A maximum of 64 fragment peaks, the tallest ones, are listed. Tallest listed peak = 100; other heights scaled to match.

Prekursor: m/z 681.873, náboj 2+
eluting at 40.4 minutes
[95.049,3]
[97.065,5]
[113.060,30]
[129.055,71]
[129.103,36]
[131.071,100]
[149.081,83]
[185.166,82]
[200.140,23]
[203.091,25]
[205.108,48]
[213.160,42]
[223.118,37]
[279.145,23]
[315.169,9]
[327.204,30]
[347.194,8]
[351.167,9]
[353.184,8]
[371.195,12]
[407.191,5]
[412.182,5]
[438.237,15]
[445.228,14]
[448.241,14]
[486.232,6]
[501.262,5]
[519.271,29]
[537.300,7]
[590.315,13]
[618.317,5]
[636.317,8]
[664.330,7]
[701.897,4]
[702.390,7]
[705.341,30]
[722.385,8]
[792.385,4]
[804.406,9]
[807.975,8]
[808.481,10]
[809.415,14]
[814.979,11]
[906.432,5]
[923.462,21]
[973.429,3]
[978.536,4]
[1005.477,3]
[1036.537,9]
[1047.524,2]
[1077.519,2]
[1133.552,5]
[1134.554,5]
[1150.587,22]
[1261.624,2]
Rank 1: IVNLNSGQVYQK, very high, 99%
Modified residues: none
Chemical formula: C60H99N17O19
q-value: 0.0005
From protein: Myosin F, putative (PF3D7_1329100, Q8IE50)
Protein positions: 1967-1978
Order taken from the database: I1-V2, G7-Q8, Y10-K12
Peak labels:
[95.049,3] (?)
[97.065,5] (?)
[113.060,30] (?)
[129.055,71] (?)
[129.103,36] (y1-H2O)
[131.071,100] (?)
[149.081,83] (?)
[185.166,82] (a2)
[200.140,23] (?)
[203.091,25] (?)
[205.108,48] (?)
[213.160,42] (b2)
[223.118,37] (?)
[279.145,23] (?)
[315.169,9] (int LNS)
[327.204,30] (b3)
[347.194,8] (?)
[351.167,9] (?)
[353.184,8] (y6-NH3^2)
[371.195,12] (?)
[407.191,5] (?)
[412.182,5] (?)
[438.237,15] (y3)
[445.228,14] (?)
[448.241,14] (?)
[486.232,6] (?)
[501.262,5] (?)
[519.271,29] (?)
[537.300,7] (y4)
[590.315,13] (?)
[618.317,5] (?)
[636.317,8] (?)
[664.330,7] (?)
[701.897,4] (?)
[702.390,7] (?)
[705.341,30] (?)
[722.385,8] (y6)
[792.385,4] (y7-NH3)
[804.406,9] (?)
[807.975,8] (?)
[808.481,10] (?)
[809.415,14] (y7)
[814.979,11] (?)
[906.432,5] (y8-NH3)
[923.462,21] (y8)
[973.429,3] (?)
[978.536,4] (?)
[1005.477,3] (?)
[1036.537,9] (y9)
[1047.524,2] (?)
[1077.519,2] (?)
[1133.552,5] (y10-NH3)
[1134.554,5] (y10-NH3 iso1)
[1150.587,22] (y10)
[1261.624,2] (?)

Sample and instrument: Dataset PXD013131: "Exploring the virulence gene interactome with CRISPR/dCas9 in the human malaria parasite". The biological material was derived from Plasmodium falciparum 3D7. Sample details: strain: 3D7. Enzymatic digestion was performed using trypsin. Spectra were acquired by HCD fragmentation; the instrument was Q Exactive HF-X.